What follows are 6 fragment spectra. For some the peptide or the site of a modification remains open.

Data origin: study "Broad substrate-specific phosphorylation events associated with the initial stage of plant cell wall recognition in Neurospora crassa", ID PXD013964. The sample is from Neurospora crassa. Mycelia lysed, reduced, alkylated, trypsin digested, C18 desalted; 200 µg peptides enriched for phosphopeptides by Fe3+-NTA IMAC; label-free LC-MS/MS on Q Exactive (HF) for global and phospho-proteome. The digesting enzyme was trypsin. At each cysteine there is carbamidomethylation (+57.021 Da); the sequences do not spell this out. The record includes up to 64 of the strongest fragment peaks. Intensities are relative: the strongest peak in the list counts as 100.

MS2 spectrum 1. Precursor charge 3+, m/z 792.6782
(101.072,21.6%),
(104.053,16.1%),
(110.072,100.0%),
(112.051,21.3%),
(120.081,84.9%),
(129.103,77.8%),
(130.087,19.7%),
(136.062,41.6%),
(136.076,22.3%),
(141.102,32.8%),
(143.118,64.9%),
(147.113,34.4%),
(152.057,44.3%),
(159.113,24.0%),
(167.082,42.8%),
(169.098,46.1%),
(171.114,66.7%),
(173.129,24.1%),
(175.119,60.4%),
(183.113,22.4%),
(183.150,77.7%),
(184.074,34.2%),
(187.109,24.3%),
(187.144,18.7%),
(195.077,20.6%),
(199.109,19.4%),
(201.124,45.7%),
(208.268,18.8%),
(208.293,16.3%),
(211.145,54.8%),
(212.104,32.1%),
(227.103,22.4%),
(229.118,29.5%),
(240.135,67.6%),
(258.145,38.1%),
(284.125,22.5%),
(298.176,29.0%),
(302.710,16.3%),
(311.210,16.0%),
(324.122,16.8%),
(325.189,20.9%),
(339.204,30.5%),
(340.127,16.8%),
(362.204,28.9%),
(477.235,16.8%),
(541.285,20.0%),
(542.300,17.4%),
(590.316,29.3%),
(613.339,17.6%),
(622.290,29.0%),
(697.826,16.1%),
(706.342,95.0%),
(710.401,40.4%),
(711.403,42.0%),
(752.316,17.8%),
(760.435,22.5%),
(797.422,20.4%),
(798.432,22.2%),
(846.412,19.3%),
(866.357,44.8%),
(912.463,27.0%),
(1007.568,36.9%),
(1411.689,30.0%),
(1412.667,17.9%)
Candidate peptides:
1) HSDHAGFNPS(+79.97)PEMQAVLDSQK with an M+1 precursor (confidence 0.90)
Fragment assignments:
* 101.072 = immonium Q
* 104.053 = immonium M
* 110.072 = immonium H
* 120.081 = immonium F
* 129.103 = y1-H2O
* 130.087 = y1-NH3
* 147.113 = y1
* 258.145 = y2-NH3
* 340.127 = b3
* 362.204 = y3
* 477.235 = y4
* 590.316 = y5
* 706.342 = y13-H3PO4^2+
* 752.316 = b7
* 760.435 = y7
* 866.357 = b8
* 1411.689 = y13-H3PO4

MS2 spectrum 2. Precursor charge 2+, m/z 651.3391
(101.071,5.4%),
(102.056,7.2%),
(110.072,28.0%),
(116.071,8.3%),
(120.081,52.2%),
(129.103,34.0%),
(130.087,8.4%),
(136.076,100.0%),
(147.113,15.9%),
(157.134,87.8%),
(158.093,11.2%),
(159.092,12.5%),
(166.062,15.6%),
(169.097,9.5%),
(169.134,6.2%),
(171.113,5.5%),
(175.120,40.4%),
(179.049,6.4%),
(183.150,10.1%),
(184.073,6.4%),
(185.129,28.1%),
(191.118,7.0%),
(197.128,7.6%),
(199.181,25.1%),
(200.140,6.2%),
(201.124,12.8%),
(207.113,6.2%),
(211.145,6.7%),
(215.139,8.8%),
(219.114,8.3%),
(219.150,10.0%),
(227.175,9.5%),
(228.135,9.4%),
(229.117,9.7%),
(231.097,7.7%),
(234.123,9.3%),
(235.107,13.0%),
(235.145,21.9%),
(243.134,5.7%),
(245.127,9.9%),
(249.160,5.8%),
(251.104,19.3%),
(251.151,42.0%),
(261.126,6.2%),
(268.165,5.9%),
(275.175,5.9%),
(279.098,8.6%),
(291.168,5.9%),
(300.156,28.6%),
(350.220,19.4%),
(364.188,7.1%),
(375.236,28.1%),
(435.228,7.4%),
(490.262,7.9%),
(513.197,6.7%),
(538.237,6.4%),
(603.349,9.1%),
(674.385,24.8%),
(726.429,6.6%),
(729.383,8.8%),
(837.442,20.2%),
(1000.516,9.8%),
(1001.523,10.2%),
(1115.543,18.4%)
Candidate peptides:
1) AIDYYALDLSR with an M+2 precursor (confidence 0.99)
Fragment assignments:
* 136.076 = immonium Y
* 157.134 = a2
* 158.093 = y1-NH3
* 175.120 = y1
* 185.129 = b2
* 201.124 = int. LS
* 207.113 = int. YA-CO
* 229.117 = int. ID
* 235.107 = int. YA
* 245.127 = y2-NH3
* 251.104 = int. DY-CO
* 279.098 = int. DY
* 300.156 = b3
* 375.236 = y3
* 490.262 = y4
* 513.197 = int. DYYA
* 603.349 = y5
* 674.385 = y6
* 837.442 = y7
* 1000.516 = y8
* 1001.523 = y8 isotope
* 1115.543 = y9

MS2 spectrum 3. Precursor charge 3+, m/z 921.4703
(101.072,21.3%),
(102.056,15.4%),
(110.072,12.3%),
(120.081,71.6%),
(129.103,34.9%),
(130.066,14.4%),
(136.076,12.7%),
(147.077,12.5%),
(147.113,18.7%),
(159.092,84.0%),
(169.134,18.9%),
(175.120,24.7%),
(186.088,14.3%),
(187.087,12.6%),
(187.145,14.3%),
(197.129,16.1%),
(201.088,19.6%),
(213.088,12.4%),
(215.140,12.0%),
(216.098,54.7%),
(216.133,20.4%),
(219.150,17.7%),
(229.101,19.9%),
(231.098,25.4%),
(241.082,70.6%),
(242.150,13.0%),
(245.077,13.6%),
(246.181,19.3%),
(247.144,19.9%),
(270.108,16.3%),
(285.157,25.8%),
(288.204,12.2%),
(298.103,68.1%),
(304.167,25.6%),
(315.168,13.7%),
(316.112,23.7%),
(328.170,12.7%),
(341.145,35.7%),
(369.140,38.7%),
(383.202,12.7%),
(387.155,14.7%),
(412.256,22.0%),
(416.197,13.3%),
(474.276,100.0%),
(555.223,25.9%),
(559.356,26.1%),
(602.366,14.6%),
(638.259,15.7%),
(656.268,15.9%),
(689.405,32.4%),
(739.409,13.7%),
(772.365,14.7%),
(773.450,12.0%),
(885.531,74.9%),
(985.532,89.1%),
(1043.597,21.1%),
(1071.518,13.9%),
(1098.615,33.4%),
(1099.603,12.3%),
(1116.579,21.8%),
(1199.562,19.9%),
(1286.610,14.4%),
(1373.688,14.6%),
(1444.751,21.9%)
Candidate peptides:
1) EEGAWTIQGVFVASNEGTPVSKPMVK with an M+1 precursor (confidence 0.90)
Fragment assignments:
* 101.072 = immonium Q
* 102.056 = a1
* 120.081 = immonium F
* 129.103 = y1-H2O
* 147.113 = y1
* 159.092 = immonium W
* 169.134 = int. PV-CO
* 186.088 = int. QG
* 187.145 = int. TI-CO
* 197.129 = int. PV
* 215.140 = int. TI
* 216.133 = int. SK
* 219.150 = int. VF-CO
* 229.101 = int. PM
* 231.098 = a2
* 241.082 = b2-H2O
* 242.150 = int. IQ
* 246.181 = y2
* 247.144 = int. VF
* 285.157 = int. QGV
* 298.103 = b3-H2O
* 304.167 = int. GVF
* 316.112 = b3
* 328.170 = int. PMV
* 369.140 = b4-H2O
* 387.155 = b4
* 412.256 = int. PVSK
* 416.197 = int. GAWT
* 474.276 = y4
* 555.223 = b5-H2O
* 602.366 = y5
* 656.268 = b6-H2O
* 689.405 = y6
* 885.531 = y8
* 1043.597 = y10
* 1071.518 = b10
* 1373.688 = y13
* 1444.751 = y14

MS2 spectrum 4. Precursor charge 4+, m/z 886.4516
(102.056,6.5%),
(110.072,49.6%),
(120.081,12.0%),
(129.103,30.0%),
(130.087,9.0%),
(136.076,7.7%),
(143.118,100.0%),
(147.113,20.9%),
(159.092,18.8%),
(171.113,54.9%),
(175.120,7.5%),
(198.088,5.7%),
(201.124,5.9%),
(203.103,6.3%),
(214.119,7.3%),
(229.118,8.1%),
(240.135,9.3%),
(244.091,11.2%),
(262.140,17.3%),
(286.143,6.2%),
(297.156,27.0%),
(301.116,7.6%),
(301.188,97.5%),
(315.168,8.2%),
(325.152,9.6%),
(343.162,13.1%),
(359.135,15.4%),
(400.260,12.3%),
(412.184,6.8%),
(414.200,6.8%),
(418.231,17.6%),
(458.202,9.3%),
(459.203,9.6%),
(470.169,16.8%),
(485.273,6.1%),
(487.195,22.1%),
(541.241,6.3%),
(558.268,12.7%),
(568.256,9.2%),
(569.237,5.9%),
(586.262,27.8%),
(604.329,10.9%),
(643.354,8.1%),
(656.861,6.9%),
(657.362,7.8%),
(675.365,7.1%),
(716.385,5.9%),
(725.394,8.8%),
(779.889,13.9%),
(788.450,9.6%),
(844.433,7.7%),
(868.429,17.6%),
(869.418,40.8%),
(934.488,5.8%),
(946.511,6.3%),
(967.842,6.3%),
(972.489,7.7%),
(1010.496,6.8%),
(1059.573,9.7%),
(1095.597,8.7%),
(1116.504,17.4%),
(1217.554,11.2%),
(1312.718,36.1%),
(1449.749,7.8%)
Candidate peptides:
1) AVEGGVETGSVTEHAGAVTGLAVHPGEQILASVGVDK with an M+1 precursor (confidence 0.90)
Fragment assignments:
* 102.056 = immonium E
* 110.072 = immonium H
* 129.103 = y1-H2O
* 130.087 = y1-NH3
* 143.118 = a2
* 147.113 = y1
* 171.113 = b2
* 214.119 = int. GGV
* 244.091 = int. EGG
* 262.140 = y2
* 315.168 = int. ASVG
* 343.162 = int. VEGG
* 412.184 = int. PGEQ
* 414.200 = b5
* 418.231 = y4
* 604.329 = y6
* 656.861 = y13^2+
* 657.362 = y7-H2O
* 675.365 = y7
* 716.385 = y14-H2O^2+
* 725.394 = y14^2+
* 788.450 = y8
* 1059.573 = y22^2+
* 1312.718 = y13
* 1449.749 = y14

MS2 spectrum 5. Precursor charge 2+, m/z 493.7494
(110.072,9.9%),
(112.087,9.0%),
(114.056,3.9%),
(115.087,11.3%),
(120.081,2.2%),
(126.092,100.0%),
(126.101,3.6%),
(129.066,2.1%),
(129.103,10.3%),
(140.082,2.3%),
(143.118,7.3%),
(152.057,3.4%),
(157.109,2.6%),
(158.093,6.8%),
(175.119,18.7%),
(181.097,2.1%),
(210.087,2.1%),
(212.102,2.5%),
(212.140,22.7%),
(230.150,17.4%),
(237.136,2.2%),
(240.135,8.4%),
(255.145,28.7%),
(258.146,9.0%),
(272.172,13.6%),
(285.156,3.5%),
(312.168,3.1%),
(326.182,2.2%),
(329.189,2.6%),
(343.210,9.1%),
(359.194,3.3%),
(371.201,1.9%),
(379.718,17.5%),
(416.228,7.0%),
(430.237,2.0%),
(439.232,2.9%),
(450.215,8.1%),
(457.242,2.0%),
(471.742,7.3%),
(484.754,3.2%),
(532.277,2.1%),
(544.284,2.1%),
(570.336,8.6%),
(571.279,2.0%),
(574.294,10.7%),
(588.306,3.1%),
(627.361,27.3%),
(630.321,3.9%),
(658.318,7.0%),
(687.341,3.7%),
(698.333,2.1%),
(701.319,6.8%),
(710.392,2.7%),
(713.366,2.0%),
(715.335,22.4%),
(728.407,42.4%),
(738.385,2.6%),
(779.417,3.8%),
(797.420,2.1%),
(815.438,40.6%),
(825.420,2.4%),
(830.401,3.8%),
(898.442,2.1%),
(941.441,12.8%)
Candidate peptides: unknown

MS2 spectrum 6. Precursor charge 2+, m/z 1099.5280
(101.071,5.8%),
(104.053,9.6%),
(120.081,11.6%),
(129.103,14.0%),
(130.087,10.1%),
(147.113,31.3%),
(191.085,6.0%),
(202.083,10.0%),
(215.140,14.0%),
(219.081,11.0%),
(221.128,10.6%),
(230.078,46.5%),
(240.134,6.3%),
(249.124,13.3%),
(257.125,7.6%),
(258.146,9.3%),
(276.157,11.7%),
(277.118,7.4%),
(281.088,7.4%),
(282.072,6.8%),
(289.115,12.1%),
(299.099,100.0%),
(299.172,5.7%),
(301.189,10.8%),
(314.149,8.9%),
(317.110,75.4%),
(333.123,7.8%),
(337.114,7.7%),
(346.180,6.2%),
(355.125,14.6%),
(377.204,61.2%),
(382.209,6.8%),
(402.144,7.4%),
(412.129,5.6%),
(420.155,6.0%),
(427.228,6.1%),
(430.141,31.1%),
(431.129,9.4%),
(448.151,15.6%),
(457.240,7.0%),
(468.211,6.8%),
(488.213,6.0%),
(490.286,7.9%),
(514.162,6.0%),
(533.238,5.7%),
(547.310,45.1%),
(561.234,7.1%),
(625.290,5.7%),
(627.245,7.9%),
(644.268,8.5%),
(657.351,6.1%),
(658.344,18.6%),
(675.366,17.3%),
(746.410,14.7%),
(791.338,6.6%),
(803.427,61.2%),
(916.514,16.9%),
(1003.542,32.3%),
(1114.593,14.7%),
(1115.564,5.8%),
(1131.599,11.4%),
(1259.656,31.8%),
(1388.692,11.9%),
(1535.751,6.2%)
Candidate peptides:
1) DNSMLTFEGAQSLGAQGITEK with an M+1 precursor (confidence 0.99)
Fragment assignments:
* 101.071 = immonium Q
* 104.053 = immonium M
* 120.081 = immonium F
* 129.103 = y1-H2O
* 130.087 = y1-NH3
* 147.113 = y1
* 191.085 = int. SM-CO
* 202.083 = a2
* 215.140 = int. LT
* 219.081 = int. SM
* 221.128 = int. TF-CO
* 230.078 = b2
* 249.124 = int. TF
* 257.125 = int. GAQ
* 258.146 = y2-H2O
* 276.157 = y2
* 277.118 = int. FE
* 289.115 = a3
* 299.099 = b3-H2O
* 299.172 = int. QGI
* 314.149 = int. GAQG
* 317.110 = b3
* 333.123 = int. NSM
* 346.180 = int. MLT
* 377.204 = y3
* 420.155 = a4
* 430.141 = b4-H2O
* 431.129 = b4-NH3
* 448.151 = b4
* 490.286 = y4
* 533.238 = a5
* 547.310 = y5
* 561.234 = b5
* 644.268 = b6-H2O
* 657.351 = y6-H2O
* 658.344 = y6-NH3
* 675.366 = y6
* 746.410 = y7
* 791.338 = b7-H2O
* 803.427 = y8
* 916.514 = y9
* 1003.542 = y10
* 1114.593 = y11-NH3
* 1131.599 = y11
* 1259.656 = y13
* 1388.692 = y14
* 1535.751 = y15